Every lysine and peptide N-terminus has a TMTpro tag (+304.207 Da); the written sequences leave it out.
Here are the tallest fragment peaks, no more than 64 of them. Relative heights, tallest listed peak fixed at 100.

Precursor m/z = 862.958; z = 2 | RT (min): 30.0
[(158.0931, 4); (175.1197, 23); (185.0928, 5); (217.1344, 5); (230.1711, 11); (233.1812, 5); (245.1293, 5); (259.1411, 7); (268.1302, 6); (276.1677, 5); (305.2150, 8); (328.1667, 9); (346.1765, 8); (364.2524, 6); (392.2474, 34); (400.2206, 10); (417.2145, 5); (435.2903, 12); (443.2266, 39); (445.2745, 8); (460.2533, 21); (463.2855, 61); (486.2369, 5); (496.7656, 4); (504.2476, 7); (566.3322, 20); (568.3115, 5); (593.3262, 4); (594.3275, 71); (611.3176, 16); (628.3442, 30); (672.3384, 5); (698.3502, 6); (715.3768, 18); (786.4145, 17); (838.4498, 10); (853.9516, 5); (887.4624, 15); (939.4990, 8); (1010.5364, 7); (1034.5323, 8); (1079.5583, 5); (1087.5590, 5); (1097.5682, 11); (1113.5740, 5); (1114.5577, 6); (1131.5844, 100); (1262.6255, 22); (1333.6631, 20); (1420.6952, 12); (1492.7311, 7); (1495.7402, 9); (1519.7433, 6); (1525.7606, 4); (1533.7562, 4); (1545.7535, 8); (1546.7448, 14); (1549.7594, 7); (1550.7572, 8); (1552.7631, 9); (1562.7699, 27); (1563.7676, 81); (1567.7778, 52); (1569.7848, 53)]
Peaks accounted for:
175.1197	y1 +R
276.1677	y2 +T
460.2533	y4 +PS
628.3442	y6 +PA
715.3768	y7 +S
786.4145	y8 +A
887.4624	y9 +T
1034.5323	y10 +F
1131.5844	y11 +P
1262.6255	y12 +M
1333.6631	y13 +A
392.2474	b1 +S
463.2855	b2 +A
594.3275	b3 +M
838.4498	b5 +PF
939.4990	b6 +T
1010.5364	b7 +A
1097.5682	b8 +S
158.0931	y1-NH3
259.1411	y2-NH3
346.1765	y3-NH3
443.2266	y4-NH3
611.3176	y6-NH3
698.3502	y7-NH3
1113.5740	y11-H2O
1114.5577	y11-NH3
445.2745	b2-H2O
1079.5583	b8-H2O
364.2524	a1
435.2903	a2
566.3322	a3
853.9516	precursor-H2O^2
185.0928	internal SP
217.1344	internal PF-CO
245.1293	internal PF
417.2145	internal PFTA
504.2476	internal PFTAS
305.2150	cleaved tag
Plausible peptides:
1) SAMPFTASPAPSTR	99%
Mods: only the fixed ones
Chemical formula: C69[13C]7H122N18[15N]2O23S
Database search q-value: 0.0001
Protein: PDZ and LIM domain protein 1 (Pdlim1, O70400)
Residues whose order the peaks leave open: P9-A10, P11-S12

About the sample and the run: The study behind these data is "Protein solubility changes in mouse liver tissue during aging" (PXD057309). The sample under study is from Mus musculus. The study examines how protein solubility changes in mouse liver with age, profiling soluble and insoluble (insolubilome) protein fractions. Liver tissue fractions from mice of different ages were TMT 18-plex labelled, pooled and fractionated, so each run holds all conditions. Conditions of this sample: run type: fraction series; material: liver; fraction: 48. The digesting enzyme was trypsin. Run on Orbitrap Exploris 480, fragmented with HCD.